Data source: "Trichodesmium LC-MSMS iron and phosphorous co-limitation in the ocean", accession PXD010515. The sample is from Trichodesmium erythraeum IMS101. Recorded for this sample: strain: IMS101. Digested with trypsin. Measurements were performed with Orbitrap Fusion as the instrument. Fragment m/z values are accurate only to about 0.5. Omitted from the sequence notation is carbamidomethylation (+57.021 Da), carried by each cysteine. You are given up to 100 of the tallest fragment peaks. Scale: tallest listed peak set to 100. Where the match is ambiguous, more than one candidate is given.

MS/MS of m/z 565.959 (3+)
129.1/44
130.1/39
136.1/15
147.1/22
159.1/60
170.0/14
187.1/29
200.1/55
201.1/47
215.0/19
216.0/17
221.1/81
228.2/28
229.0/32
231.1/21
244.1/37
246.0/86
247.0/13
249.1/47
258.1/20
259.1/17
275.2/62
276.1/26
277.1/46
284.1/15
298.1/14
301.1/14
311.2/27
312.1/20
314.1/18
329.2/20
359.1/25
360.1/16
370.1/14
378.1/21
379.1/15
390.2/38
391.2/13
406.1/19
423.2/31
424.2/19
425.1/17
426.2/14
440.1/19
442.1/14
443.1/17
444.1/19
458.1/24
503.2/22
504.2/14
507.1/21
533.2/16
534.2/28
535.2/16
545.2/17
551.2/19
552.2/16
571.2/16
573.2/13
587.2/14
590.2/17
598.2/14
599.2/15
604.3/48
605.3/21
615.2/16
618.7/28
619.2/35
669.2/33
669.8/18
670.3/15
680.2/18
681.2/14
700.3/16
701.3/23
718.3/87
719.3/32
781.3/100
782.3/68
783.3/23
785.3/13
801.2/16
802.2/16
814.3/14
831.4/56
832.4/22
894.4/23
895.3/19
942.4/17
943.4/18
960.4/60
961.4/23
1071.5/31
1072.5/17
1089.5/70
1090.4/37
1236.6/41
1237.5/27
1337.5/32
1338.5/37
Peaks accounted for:
* 147.1 = y1 +K
* 275.2 = y2 +K
* 390.2 = y3 +D
* 503.2 = y4 +I
* 604.3 = y5 +T
* 718.3 = y6 +N
* 831.4 = y7 +L
* 960.4 = y8 +E
* 1089.5 = y9 +E
* 545.2 = y9(2+)
* 1236.6 = y10 +F
* 619.2 = y10(2+)
* 1337.5 = y11 +T
* 669.2 = y11(2+)
* 246.0 = b2 +MN
* 359.1 = b3 +I
* 129.1 = y1-18
* 258.1 = y2-17
* 700.3 = y6-18
* 701.3 = y6-17
* 943.4 = y8-17
* 229.0 = b2-17
* 442.1 = b4-18
* 443.1 = b4-17
* 391.2 = y3 M+1
* 605.3 = y5 M+1
* 719.3 = y6 M+1
* 832.4 = y7 M+1
* 961.4 = y8 M+1
* 1090.4 = y9 M+1
* 1237.5 = y10 M+1
Assignment: MNITFEELNTIDKK (99%)
PTMs: none | Explained intensity: 39% | Bonds covered: 12 of 13 | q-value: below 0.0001 | Measured neutral mass: 1694.855 Da | Order taken from the database: M1-N2